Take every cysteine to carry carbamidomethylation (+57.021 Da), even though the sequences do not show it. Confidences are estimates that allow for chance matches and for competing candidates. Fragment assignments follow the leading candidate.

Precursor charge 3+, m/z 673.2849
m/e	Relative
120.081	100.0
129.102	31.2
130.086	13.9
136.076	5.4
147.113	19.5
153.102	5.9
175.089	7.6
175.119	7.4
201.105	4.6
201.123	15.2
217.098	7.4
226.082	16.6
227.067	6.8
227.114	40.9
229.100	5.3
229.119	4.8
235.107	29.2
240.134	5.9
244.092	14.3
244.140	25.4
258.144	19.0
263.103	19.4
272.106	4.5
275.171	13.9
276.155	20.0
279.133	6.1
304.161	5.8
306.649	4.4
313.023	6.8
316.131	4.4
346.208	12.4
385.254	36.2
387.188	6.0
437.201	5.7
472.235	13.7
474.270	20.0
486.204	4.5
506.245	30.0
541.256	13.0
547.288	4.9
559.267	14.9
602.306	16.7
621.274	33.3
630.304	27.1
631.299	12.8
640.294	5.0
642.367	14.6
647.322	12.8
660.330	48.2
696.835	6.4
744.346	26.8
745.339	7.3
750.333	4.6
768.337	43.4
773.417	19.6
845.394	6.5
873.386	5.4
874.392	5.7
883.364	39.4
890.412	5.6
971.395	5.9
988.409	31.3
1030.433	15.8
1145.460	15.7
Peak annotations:
y1+ +K: 147.113
y2+ +E: 276.155
y4+ +TE: 506.245
y5+ +D: 621.274
y6+ +F: 768.337
y7+ +D: 883.364
y8+ +F: 1030.433
y9+ +D: 1145.460
b2+ +SR: 244.140
b4+ +PM: 472.235
b5+ +S: 559.267
b6+ +A: 630.304
b7+ +N: 744.346
b8+ +E: 873.386
b8++: 437.201
b9+ +D: 988.409
y1-H2O+: 129.102
y1-NH3+: 130.086
y2-H2O+: 258.144
y3-H2O+: 387.188
y6-H2O+: 750.333
b2-NH3+: 227.114
b5-H2O+: 541.256
b6-H2O++: 306.649
b9-NH3+: 971.395
b9-NH3++: 486.204
a6+: 602.306
a8+: 845.394
int PM-CO: 201.105
int NE-H2O: 226.082
int PM: 229.100
int DF-CO: 235.107
int NE: 244.092
int DF: 263.103
int PMS: 316.131
immonium F: 120.081
b8+ isotope: 874.392
Best candidate: SRPMSANEDFDFDTEEK
Chance of being right: 99%
Share of listed intensity explained: 70%; Bond coverage: 13 of 16; Organism: Homo sapiens; Measured neutral mass: 2016.833 Da

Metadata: The biological material was derived from Homo sapiens. Ions fragmented via HCD.